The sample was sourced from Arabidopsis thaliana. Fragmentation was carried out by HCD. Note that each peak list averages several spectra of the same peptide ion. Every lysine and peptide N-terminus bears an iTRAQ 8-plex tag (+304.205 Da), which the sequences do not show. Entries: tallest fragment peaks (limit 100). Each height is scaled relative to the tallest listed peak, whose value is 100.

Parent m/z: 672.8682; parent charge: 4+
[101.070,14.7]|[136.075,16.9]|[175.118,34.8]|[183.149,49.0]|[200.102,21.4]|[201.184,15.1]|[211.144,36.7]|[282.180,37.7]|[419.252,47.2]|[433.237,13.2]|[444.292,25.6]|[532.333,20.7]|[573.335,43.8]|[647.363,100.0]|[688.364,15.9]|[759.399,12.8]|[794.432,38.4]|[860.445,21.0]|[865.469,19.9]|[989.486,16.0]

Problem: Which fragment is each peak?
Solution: 175.118 -> y1 +R, 444.292 -> y4 +GLV, 573.335 -> y5 +E, 688.364 -> y6 +D, 759.399 -> y7 +A, 860.445 -> y8 +T, 989.486 -> y9 +E, 419.252 -> b1 +N, 532.333 -> b2 +I, 647.363 -> b3 +D, 794.432 -> b4 +F, 865.469 -> b5 +A, 183.149 -> internal LP-CO, 200.102 -> internal AQ, 211.144 -> internal LP, 282.180 -> internal PLA, 101.070 -> imm. Q

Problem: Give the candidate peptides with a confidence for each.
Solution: NIDFAQAAGLPLAIETADEGLVR (prob. 99%)

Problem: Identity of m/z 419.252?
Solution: That peak, m/z 419.252, is b1: the first residue (N), charge 1+.

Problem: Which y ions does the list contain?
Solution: y1, y4, y5, y6, y7, y8 and y9.